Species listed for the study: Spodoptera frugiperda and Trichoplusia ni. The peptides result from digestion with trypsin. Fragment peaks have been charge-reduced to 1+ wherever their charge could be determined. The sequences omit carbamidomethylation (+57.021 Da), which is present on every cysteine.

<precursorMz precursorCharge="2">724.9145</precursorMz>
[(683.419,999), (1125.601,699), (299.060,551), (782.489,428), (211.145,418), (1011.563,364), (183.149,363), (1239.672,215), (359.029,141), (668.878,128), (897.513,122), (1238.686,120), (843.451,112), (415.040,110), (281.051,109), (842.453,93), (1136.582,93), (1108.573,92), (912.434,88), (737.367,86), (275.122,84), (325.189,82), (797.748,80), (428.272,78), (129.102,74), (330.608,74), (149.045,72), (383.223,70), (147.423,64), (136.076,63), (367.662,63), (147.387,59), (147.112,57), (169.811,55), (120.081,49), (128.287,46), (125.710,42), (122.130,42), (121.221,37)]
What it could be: {"LPINNDVPLNIAR": "very high"}
PTMs: none
Monoisotopic mass: 1447.8147 Da
Matched intensity: 57%
Backbone bonds with an ion: 6 of 12
Source protein: Uncharacterized protein LOC113496321 (LOC113496321, A0A7E5VSG0)
Residues: 27-39
Protein's organism: Trichoplusia ni
Stretches of unproven order: L1-P2, P8-R13
Peak identities:
- 683.419: y6
- 782.489: y7
- 897.513: y8
- 1011.563: y9
- 1125.601: y10
- 1238.686: y11
- 211.145: b2
- 1108.573: y10-NH3
- 183.149: a2
- 325.189: int. PIN